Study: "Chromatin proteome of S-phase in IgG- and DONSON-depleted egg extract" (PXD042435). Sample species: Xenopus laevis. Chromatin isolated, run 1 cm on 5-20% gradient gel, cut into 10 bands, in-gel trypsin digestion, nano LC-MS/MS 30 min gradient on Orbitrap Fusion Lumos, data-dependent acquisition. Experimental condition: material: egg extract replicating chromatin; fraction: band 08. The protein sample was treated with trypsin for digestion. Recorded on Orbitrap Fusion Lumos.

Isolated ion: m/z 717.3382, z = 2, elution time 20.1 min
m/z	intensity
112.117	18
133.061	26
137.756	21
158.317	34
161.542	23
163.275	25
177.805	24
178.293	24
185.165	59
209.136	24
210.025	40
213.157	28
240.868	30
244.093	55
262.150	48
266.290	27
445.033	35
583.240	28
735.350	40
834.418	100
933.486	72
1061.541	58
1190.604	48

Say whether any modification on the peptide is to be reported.
None to report.

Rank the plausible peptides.
DQEQVVMNLDSR
Certainty: very strong, 99%
Not ruled out: none found

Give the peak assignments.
{"262.150": "y2", "735.350": "y6", "834.418": "y7", "933.486": "y8", "1061.541": "y9", "1190.604": "y10", "244.093": "b2", "583.240": "b5-NH3"}

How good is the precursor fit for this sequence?
The calculated value is m/z 717.3381, and the resulting error is +0.1 ppm.

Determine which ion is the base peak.
m/z 834.418, ion y7, the last 7 residues (VMNLDSR), charge 1+.